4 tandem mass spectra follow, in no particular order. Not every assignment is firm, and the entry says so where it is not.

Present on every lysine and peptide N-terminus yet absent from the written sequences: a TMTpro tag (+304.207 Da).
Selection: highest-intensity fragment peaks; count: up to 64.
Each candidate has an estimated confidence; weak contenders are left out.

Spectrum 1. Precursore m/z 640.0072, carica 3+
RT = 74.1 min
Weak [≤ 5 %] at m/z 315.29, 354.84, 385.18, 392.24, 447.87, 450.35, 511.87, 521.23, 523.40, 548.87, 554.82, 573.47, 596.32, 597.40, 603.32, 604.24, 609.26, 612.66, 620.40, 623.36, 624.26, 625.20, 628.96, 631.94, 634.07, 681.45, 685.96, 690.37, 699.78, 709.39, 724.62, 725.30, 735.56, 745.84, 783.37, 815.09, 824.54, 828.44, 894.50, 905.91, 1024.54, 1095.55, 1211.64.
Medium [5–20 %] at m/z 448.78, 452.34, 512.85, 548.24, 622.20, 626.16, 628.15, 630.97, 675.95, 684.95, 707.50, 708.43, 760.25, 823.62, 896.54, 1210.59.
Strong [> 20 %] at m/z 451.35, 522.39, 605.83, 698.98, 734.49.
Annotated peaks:
451.35  y1
522.39  y2
708.43  y3
354.84  y3(2+)
823.62  y4
894.50  y5
511.87  y6(2+)
783.37  b4
896.54  b5
448.78  b5(2+)
1024.54  b6
512.85  b6(2+)
1095.55  b7
548.24  b7(2+)
1210.59  b8
605.83  b8(2+)
734.49  b10(2+)
452.34  y1 iso1
709.39  y3 iso1
824.54  y4 iso1
1211.64  b8 iso1
Suggested sequence: MSEMIQADWAK - 99%

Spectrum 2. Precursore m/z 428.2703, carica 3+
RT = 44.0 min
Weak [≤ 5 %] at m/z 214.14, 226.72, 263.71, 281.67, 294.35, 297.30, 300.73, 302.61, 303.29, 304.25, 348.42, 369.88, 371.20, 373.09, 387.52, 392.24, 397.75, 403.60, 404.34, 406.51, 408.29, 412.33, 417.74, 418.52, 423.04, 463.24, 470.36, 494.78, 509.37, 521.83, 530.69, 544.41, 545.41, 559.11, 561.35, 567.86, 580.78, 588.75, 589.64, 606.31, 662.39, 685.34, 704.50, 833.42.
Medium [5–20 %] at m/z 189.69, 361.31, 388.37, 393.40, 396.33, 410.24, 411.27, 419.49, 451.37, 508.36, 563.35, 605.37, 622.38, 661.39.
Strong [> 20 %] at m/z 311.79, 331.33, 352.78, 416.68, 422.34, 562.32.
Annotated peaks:
451.37  y1
508.36  y2
622.38  y3
311.79  y3(2+)
361.31  y4(2+)
463.24  b2
562.32  b3
661.39  b4
331.33  b4(2+)
388.37  b5(2+)
416.68  b6(2+)
605.37  y3-NH3
544.41  b3-H2O
422.34  precursor-H2O(3+)
509.37  y2 iso1
563.35  b3 iso1
606.31  y3-NH3 iso1
662.39  b4 iso1
Suggested sequence: SAVVNGK - 90%

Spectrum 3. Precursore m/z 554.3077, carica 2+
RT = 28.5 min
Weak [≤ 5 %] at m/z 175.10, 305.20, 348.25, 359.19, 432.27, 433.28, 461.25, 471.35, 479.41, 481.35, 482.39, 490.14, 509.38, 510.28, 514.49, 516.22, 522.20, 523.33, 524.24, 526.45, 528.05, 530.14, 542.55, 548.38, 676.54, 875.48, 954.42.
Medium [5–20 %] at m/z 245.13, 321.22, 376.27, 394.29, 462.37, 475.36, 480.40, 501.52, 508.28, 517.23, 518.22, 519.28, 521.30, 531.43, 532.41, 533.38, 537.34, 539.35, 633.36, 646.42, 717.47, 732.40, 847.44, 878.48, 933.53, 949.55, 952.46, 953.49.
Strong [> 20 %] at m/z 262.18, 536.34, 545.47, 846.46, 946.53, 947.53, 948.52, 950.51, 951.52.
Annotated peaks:
175.10  y1
262.18  y2
462.37  y4
532.41  b2
646.42  b3
717.47  b4
846.46  b5
933.53  b6
245.13  y2-NH3
514.49  b2-H2O
545.47  precursor-H2O(2+)
847.44  b5 iso1
Suggested sequence: QVNAESR - 65%

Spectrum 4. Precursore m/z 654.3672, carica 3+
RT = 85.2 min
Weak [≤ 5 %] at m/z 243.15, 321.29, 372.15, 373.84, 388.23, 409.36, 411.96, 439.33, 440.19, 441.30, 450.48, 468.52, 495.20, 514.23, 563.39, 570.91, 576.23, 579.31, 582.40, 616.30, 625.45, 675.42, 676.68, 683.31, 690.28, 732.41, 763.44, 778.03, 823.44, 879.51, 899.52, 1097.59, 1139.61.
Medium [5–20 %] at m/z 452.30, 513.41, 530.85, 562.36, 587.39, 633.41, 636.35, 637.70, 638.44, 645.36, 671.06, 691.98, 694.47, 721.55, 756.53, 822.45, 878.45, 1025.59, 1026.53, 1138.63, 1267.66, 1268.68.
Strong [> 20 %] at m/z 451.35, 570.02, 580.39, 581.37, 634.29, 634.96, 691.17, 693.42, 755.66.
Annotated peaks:
451.35  y1
580.39  y2
693.42  y3
822.45  y4
468.52  y5(2+)
763.44  b4
878.45  b5
1025.59  b6
513.41  b6(2+)
1138.63  b7
570.02  b7(2+)
1267.66  b8
691.17  b9(2+)
755.66  b10(2+)
562.36  y2-H2O
675.42  y3-H2O
616.30  b3-H2O
625.45  b8-H2O(2+)
634.29  b8(2+) or b3
452.30  y1 iso1
581.37  y2 iso1
694.47  y3 iso1
823.44  y4 iso1
879.51  b5 iso1
1026.53  b6 iso1
1139.61  b7 iso1
1268.68  b8 iso1
Suggested sequence: DITEDFLEIEK as its M+1 isotope - 85%

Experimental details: Proteolytic enzyme: trypsin. Instrument used: Orbitrap Fusion Lumos. Fragmentation used: CID. MS2 resolution: low (0.5 m/z tolerance).